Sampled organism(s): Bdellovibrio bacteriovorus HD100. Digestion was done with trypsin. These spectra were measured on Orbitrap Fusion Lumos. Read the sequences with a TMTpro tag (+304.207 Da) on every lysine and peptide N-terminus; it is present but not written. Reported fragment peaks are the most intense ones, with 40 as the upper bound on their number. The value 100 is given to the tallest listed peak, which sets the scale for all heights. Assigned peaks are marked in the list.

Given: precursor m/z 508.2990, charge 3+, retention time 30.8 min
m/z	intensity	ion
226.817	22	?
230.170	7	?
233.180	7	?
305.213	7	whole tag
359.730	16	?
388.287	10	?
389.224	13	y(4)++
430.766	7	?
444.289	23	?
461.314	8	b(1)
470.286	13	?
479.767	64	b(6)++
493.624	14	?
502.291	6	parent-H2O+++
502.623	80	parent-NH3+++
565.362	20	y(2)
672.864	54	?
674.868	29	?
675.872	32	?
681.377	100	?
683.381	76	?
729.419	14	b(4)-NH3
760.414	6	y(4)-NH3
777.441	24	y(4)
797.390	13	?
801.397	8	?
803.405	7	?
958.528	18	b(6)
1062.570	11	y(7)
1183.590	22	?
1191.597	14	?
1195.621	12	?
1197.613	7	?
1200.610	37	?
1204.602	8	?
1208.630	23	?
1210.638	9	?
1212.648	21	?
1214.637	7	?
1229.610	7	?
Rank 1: RPSTPDKN [probable, 90%]
Mods: only the fixed ones; Molecular formula: C53[13C]14H113N15[15N]4O20; Explained intensity: 31%; Bonds covered: 3 of 7; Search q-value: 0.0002; From protein: Endolytic murein transglycosylase (mltG, Q6MRF5); Protein positions: 353-360; Protein's organism: Bdellovibrio bacteriovorus